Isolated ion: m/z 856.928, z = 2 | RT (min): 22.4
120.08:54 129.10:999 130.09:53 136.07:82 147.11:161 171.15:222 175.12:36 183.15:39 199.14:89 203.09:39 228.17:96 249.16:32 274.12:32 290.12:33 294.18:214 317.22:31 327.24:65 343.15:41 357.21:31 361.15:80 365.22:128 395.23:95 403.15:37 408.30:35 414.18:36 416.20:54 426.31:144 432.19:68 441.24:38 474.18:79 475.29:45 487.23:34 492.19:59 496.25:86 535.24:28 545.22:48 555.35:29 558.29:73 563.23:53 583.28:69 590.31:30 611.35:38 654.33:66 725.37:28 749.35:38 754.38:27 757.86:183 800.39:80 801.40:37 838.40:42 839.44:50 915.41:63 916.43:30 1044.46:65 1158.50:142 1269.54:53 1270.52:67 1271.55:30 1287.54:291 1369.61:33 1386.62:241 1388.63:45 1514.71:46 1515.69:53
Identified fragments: {"120.08": "immonium F", "129.10": "y1-H2O+", "130.09": "y1-NH3+", "136.07": "immonium Y", "147.11": "y1+", "171.15": "a2+", "199.14": "b2+", "228.17": "internal VK", "294.18": "y2+", "327.24": "b3+", "357.21": "internal KVE", "395.23": "y3+", "408.30": "b4-H2O+", "426.31": "b4+", "555.35": "b5+", "558.29": "y4+", "757.86": "y12++", "800.39": "y6+", "915.41": "y7+", "1044.46": "y8+", "1158.50": "y9+", "1269.54": "y10-H2O+", "1270.52": "y10-NH3+", "1287.54": "y10+", "1386.62": "y11+", "1514.71": "y12+"}
Ranking:
  VVKVENEDNQYTFK [almost certain]
Chemical formula: C76H117N19O26
Monoisotopic mass: 1711.8417 Da
Share of listed intensity explained: 67%
Bonds covered: 11 of 13
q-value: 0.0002
Measured neutral mass: 1711.841 Da
Stretches of unproven order: N9-Q10

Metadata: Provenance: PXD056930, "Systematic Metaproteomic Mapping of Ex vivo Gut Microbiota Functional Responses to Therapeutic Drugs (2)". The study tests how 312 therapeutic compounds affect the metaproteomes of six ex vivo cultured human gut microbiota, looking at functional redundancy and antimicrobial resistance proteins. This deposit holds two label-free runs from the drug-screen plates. The sample: organism: human gut metagenome; material: feces (ex vivo cultured gut microbiota). The sample was digested using trypsin. Instrument = Orbitrap Exploris 480; fragmentation = HCD.